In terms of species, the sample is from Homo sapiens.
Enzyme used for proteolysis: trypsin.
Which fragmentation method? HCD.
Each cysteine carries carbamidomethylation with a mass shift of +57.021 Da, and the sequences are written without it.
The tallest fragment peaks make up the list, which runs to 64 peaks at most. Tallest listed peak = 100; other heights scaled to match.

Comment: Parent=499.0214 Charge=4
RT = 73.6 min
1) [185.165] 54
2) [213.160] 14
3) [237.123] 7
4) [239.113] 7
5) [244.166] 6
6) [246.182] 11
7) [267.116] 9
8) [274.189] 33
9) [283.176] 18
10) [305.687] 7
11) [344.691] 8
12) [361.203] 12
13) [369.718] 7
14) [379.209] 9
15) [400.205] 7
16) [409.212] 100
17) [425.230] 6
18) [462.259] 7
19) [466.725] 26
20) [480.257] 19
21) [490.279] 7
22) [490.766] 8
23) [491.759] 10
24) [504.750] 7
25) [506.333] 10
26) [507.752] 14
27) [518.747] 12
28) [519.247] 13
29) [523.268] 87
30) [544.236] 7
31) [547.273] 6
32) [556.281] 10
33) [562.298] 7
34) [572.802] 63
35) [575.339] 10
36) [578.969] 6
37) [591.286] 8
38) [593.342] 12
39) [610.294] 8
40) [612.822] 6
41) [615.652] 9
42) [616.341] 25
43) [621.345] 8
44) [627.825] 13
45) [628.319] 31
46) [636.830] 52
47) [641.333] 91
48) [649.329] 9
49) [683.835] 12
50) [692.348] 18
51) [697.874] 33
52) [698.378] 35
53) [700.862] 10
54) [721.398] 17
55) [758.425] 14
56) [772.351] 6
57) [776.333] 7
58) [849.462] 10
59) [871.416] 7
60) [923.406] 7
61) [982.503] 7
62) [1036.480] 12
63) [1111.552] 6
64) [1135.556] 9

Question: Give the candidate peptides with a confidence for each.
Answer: LQHTLQQVLDQ[Deamidated]REEVR, 99%

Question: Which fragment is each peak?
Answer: internal-HT = 239.113 | y2 = 274.189 | y5++ = 344.691 | b6++ = 361.203 | b3 = 379.209 | y6-H2O++ = 400.205 | y6++ = 409.212 | b7++ = 425.230 | y7++ = 466.725 | b4 = 480.257 | y8++ = 523.268 | internal-Q[Deamidated]REE = 544.236 | y9++ = 572.802 | b5 = 593.342 | y10-H2O++ = 627.825 | y10-NH3++ = 628.319 | y10++ = 636.830 | y11-NH3++ = 692.348 | y11++ = 700.862 | b6 = 721.398 | b7 = 849.462
Probable second peptide in the scan: VLGIESHHDFLVK, 3+, precursor 498.61. Ions: b2 = 213.160 | y2 = 246.182 | y4 = 506.333 | y6 = 758.425 | y9 = 1111.552 | b10 = 1135.556